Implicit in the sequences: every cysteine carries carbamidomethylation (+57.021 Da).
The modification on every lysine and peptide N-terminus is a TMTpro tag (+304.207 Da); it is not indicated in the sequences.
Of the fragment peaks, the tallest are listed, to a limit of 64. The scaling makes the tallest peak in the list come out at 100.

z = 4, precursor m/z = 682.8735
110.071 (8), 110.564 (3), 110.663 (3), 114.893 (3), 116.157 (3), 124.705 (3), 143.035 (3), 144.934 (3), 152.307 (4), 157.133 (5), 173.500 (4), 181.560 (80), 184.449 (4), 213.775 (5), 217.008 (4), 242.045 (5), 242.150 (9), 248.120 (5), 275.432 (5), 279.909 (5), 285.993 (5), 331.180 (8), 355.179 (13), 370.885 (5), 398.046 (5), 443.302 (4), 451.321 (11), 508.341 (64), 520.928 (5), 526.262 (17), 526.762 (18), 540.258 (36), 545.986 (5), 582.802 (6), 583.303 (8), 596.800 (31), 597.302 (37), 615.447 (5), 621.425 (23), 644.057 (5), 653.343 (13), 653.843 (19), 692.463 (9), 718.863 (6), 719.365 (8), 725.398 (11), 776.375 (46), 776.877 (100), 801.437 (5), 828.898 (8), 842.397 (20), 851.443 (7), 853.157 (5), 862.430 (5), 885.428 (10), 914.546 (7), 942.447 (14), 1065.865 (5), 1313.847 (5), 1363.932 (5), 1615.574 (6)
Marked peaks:
imm. H: 110.07
int. ALG: 242.15
y1+: 451.32
y2+: 508.34
b6++: 540.26
b7++: 596.80
b7++ 13C: 597.30
y3+: 621.43
b8++: 653.34
b8++ 13C: 653.84
y4+: 692.46
b9++: 718.86
b9++ 13C: 719.37
b3+: 725.40
b10++: 776.38
b4+: 885.43
b5+: 942.45
Putative peptide: CFLCGHLIMDMILQALGK
Confidence: 0.99
Mods: only the fixed ones
Elemental formula: C109[13C]14H204N26[15N]4O30S4
Precursor mass error: +2.0 ppm
Share of listed intensity explained: 45%
Protein match: LIM domain-containing protein 1 (LIMD1, Q9UGP4)
Location: 537-554
Protein's organism: Homo sapiens
Observed mass: 2727.465 Da
Order taken from the database: C1-L3, M11-Q14

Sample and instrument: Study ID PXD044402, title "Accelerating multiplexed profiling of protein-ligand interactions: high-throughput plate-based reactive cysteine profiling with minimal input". Sample species: Homo sapiens. Sample details: strain: HEK293T; material: cell lysate; extract: DBIA-labelled cysteine peptides, streptavidin enrichment. Digestion was done with trypsin. Run on Orbitrap Eclipse, fragmented with HCD.